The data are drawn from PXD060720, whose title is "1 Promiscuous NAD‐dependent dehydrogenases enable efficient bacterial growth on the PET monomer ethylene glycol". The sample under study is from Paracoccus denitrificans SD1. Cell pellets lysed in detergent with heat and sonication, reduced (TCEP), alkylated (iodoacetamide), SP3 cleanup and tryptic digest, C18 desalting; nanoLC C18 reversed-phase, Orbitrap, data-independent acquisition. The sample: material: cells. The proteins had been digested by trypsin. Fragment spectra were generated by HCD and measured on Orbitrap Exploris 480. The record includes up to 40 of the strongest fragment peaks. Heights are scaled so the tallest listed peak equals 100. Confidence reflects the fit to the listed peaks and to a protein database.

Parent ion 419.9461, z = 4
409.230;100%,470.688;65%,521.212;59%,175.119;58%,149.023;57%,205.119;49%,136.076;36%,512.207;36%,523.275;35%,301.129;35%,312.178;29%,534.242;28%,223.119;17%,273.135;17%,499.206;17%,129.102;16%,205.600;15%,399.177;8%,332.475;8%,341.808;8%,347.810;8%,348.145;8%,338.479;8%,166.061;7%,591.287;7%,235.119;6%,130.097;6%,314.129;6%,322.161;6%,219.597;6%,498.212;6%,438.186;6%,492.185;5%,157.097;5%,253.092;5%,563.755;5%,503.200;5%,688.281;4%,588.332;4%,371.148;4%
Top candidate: HYHYSHDTINPHR - 99%
Mods: none
Monoisotopic mass: 1675.7604 Da
Precursor mass error: -3.0 ppm
Intensity explained: 70%
Bond coverage: 9 of 12
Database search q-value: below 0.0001
Measured neutral mass: 1675.755 Da
Assignments: 136.076: Imm-Y, 175.119: y1, 205.119: y3++, 219.597: b3++, 235.119: int. PH, 253.092: int. HD, 273.135: a2, 301.129: b2, 312.178: y2, 314.129: b7+++, 347.810: b8+++, 348.145: b8+++ M+1, 409.230: y3, 438.186: b3, 470.688: b7++, 512.207: b8-H2O++, 521.212: b8++, 523.275: y4, 688.281: b5